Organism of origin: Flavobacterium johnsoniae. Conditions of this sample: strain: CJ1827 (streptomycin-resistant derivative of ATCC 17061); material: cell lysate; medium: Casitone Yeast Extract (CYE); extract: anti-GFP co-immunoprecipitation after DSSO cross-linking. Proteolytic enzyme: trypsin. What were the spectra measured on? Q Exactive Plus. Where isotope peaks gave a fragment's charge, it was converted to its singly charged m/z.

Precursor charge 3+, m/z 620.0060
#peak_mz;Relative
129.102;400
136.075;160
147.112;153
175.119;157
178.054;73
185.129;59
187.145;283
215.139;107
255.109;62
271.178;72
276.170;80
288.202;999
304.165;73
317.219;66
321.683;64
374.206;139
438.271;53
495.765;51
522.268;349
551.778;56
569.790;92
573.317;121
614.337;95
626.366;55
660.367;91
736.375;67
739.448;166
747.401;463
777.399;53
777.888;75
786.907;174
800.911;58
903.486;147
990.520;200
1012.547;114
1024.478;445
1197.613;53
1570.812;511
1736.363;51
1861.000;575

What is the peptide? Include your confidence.
KLQQQIESGVSEKDIR
Match confidence: very high, 99%

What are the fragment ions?
y1: 175.119
y2-NH3: 271.178
y2: 288.202
y5-H2O²⁺: 321.683
y6²⁺: 374.206
y9²⁺: 495.765
y10-NH3²⁺: 551.778
precursor-NH3³⁺: 614.337
b5: 626.366
y5: 660.367
y13-NH3²⁺: 736.375
b6: 739.448
y6: 747.401
b14-NH3²⁺: 777.399
y8: 903.486
y9: 990.520
b9: 1012.547
b14: 1570.812